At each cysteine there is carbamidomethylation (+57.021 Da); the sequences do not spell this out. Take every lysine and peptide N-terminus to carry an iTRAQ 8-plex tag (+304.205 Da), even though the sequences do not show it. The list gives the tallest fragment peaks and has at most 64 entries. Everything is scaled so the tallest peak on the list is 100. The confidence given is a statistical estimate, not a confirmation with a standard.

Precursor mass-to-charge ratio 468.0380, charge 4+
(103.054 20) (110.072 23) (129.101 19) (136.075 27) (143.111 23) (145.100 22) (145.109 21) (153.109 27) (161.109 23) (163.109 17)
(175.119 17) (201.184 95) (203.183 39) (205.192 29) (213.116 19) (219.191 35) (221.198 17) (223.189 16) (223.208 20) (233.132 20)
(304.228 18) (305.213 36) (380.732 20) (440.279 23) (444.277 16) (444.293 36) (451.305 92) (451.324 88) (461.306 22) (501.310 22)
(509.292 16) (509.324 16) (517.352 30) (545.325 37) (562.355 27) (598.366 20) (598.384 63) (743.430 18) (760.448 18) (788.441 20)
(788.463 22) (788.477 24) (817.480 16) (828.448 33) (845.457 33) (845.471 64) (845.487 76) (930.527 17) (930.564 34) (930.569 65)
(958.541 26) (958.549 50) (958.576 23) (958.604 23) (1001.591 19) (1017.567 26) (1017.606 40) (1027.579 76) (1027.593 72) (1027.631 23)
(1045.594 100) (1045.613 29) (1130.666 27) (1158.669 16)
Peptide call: RTPEGLSLIFK - confident, 99%
Modifications: only the fixed ones; Chemical formula: C72[13C]14H145N21[15N]2O22; Precursor mass error: -6.2 ppm; Cleavages seen: 9 of 10; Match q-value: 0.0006; Organism: Felis catus; Observed mass: 1868.123 Da; Order not fixed by the main ion series: P3-E4
Annotated peaks: y(1) +K = 451.324 | y(2) +F = 598.384 | b(1) +R = 461.306 | b(2) +T = 562.355 | b(4) +PE = 788.463 | b(5) +G = 845.471 | b(6) +L = 958.549 | b(7) +S = 1045.594 | b(8) +L = 1158.669 | b(2)-NH3 = 545.325 | b(5)-NH3 = 828.448 | b(7)-H2O = 1027.579 | a(5) = 817.480 | a(6) = 930.564 | whole tag = 305.213

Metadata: Origin (species): Felis catus. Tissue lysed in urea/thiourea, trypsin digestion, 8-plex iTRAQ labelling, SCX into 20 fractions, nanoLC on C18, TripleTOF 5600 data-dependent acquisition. Sample conditions: time: 7 days post-infection. Enzymatic digestion was performed using trypsin. The mass spectrometer was TripleTOF 5600.